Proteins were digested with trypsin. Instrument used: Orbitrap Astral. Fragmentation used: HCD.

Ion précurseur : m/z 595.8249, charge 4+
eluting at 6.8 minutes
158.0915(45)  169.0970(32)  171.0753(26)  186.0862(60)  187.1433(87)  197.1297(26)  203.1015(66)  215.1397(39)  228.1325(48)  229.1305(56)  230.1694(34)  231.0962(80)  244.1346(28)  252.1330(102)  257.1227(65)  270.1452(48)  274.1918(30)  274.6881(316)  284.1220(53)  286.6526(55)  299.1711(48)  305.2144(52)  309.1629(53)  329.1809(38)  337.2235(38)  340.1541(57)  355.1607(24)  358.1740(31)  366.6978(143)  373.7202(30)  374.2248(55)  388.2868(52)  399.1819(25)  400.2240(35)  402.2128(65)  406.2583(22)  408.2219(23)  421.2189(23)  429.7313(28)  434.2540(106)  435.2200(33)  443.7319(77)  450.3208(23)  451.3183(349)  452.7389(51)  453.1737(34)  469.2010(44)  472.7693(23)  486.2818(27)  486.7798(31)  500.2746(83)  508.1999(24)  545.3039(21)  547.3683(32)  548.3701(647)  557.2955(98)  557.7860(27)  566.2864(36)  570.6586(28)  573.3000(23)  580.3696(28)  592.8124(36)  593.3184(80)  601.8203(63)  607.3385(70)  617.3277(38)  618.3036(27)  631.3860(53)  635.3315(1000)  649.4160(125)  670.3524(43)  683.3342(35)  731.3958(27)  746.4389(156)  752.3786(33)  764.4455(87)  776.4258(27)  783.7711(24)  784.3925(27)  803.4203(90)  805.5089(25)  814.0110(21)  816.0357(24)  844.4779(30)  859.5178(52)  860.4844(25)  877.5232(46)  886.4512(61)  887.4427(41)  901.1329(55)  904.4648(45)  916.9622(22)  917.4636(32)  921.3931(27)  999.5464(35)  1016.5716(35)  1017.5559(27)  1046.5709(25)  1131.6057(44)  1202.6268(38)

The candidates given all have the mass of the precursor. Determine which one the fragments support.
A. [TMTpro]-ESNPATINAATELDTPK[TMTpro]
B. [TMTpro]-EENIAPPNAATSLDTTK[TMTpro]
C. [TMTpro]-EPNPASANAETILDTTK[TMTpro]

A, namely [TMTpro]-ESNPATINAATELDTPK[TMTpro]. Matched fragment ions of the b and y series: 13 for A, 2 for B and 2 for C.

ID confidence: 0.99
Fragment ions:
451.3183 y(1)
548.3701 y(2)
274.6881 y(2)^2
649.4160 y(3)
764.4455 y(4)
877.5232 y(5)
434.2540 b(1)
635.3315 b(3)
803.4203 b(5)
904.4648 b(6)
1017.5559 b(7)
1131.6057 b(8)
1202.6268 b(9)
746.4389 y(4)-18
373.7202 y(4)-18^2
859.5178 y(5)-18
545.3039 y(7)-18^2
617.3277 b(3)-18
618.3036 b(3)-17
886.4512 b(6)-18
887.4427 b(6)-17
999.5464 b(7)-18
406.2583 a(1)
607.3385 a(3)
158.0915 int NA-28
169.0970 int PA
186.0862 int NA
187.1433 int TI-28
203.1015 int TE-28
215.1397 int TI
228.1325 int IN
231.0962 int TE
252.1330 int PAT-18
257.1227 int NAA
270.1452 int PAT
299.1711 int INA
329.1809 int TIN
305.2144 whole tag